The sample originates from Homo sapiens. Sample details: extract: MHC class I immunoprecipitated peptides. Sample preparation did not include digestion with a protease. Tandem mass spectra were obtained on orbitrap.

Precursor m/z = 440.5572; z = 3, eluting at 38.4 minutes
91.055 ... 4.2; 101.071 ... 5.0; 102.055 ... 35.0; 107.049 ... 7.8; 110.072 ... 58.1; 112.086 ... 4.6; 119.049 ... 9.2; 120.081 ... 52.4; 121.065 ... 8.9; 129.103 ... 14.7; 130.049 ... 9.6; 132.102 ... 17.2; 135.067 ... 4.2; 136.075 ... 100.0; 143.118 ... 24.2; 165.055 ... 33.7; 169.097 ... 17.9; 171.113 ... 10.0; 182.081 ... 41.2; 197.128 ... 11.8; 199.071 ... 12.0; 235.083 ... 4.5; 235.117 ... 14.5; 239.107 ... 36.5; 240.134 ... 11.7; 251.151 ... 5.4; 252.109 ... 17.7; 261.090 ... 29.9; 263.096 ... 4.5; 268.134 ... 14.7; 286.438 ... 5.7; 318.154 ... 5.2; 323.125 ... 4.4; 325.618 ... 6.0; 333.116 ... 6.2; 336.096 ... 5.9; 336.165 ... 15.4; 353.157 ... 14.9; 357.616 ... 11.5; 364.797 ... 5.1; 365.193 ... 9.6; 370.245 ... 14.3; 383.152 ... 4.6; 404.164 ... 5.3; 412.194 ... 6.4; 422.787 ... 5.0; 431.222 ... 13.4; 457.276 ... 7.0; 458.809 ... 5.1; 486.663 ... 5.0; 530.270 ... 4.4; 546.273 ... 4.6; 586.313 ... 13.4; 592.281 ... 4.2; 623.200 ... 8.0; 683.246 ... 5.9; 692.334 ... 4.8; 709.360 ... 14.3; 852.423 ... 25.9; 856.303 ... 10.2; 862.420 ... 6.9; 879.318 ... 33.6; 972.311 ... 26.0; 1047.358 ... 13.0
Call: KQISESTNHIY, 99%
Share of listed intensity explained: 38%
Organism: Homo sapiens
Peak labels: 101.071 is imm(Q); 102.055 is imm(E); 110.072 is imm(H); 120.081 is b2-H2O^2; 136.075 is imm(Y); 182.081 is y1; 240.134 is b2-NH3; 353.157 is internal TNH; 365.193 is internal NHI; 370.245 is b3; 457.276 is b4; 586.313 is b5